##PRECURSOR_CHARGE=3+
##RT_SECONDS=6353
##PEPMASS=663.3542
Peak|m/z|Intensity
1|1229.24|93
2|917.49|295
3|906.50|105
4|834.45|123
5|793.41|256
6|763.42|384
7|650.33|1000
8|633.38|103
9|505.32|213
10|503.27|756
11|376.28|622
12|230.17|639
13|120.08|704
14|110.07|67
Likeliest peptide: [TMT6plex]-SADFIATFLC[Carbamidomethyl]QEK[TMT6plex]
Chance of being right: 99%
Competing matches: none
Modifications: a TMT 6/10/11-plex tag on the N-terminus, carbamidomethylation on C10 and a TMT 6/10/11-plex tag on K13 | Precursor error: -4.2 ppm | Protein: Probable ATP-dependent RNA helicase DDX4 isoform X1 (ddx4, A0AC58GIH0) | Residues: 621-633 | Protein's organism: Danio rerio | Neutral mass: 1987.041 Da
Identified fragments: 120.08 (F immonium) | 230.17 (tag ion) | 376.28 (y1) | 503.27 (b3) | 505.32 (y2) | 633.38 (y3) | 650.33 (b4) | 763.42 (b5) | 793.41 (y4) | 834.45 (b6) | 906.50 (y5) | 917.49 (b7-H2O)

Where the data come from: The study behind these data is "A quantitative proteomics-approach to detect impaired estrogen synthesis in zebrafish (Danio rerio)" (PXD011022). The sample analysed here came from Danio rerio. Conditions of this sample: material: testis; time: 21 days exposure. Peptides were produced with trypsin as the protease. Instrument of acquisition: Q Exactive.